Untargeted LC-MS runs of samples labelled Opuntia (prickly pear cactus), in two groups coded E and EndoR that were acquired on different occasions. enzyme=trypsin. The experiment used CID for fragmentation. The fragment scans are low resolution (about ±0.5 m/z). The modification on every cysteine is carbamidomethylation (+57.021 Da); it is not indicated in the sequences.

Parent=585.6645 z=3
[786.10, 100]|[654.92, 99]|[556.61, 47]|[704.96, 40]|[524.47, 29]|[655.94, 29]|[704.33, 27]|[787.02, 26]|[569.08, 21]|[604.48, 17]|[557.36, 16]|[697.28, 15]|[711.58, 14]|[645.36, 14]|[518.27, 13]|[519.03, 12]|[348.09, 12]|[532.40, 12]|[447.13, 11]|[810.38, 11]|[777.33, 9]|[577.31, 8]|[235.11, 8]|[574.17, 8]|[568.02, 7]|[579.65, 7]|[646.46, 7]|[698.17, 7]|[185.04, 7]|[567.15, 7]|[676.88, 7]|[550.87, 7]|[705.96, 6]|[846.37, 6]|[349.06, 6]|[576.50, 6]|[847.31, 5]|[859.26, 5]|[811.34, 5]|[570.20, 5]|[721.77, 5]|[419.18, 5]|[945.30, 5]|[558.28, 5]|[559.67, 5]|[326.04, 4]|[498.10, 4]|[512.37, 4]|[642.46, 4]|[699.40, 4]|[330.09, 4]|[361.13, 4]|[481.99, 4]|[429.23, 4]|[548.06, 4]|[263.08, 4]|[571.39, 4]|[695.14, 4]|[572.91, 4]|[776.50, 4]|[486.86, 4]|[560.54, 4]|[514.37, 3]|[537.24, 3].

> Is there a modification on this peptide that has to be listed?
No modification to report.

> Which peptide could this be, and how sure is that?
SPYVTALNVLQAHTLK
ID confidence: secure, 99%

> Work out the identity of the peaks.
{"b2": 185.04, "b3-H2O": 330.09, "b3": 348.09, "y3": 361.13, "a4": 419.18, "b4": 447.13, "y9^2": 512.37, "y14^3": 524.47, "y15^3": 556.61, "y10^2 or y5": 569.08, "y11^2": 604.48, "y12^2": 654.92, "y6": 697.28, "y6 isotope": 698.17, "y13^2 or a7": 704.33, "y14-NH3^2 or y14-H2O^2": 777.33, "y14^2": 786.10, "y7": 810.38, "y7 isotope": 811.34, "b8": 846.37}